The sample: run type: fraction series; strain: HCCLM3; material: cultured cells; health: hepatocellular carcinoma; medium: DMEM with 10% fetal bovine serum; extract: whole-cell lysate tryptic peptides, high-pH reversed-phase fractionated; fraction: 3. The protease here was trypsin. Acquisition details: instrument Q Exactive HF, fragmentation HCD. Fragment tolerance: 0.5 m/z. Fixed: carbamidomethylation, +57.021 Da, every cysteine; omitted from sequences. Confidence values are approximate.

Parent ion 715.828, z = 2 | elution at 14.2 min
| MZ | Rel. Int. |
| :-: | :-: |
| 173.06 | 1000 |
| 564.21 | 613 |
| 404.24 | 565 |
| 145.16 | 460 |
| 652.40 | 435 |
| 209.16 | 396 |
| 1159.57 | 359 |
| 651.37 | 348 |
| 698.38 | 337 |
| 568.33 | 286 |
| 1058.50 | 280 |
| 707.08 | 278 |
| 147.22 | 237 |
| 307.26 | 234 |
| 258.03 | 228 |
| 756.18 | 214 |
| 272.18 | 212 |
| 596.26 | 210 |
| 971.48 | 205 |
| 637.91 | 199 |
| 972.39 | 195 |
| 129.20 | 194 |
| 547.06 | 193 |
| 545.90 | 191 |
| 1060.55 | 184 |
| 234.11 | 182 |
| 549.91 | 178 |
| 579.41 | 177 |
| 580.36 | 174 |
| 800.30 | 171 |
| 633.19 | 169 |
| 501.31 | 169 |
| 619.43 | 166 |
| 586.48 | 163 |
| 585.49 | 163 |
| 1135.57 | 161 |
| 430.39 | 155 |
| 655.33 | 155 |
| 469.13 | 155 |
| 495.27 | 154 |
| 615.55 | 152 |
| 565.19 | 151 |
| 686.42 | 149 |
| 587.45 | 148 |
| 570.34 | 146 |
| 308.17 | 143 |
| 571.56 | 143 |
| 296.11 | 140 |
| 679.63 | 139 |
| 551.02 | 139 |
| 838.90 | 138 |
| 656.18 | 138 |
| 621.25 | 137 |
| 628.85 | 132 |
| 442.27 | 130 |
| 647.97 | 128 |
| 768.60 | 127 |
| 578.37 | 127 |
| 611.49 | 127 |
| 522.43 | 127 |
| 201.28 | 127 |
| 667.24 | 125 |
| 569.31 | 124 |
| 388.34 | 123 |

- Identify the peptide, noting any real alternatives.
  TAVTSGNHVCPCK (99%)

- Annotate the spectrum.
  * 147.22 = y1
* 307.26 = y2
* 404.24 = y3
* 564.21 = y4
* 800.30 = y6
* 971.48 = y8
* 1058.50 = y9
* 1159.57 = y10
* 173.06 = b2
* 272.18 = b3
* 129.20 = y1-H2O
* 442.27 = b5-H2O
* 145.16 = a2
* 707.08 = precursor-H2O++
* 565.19 = y4 isotope

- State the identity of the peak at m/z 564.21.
  The peak at m/z 564.21 is assigned to y4, which represents the last 4 residues (CPCK), charge 1+.

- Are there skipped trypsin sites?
  Zero.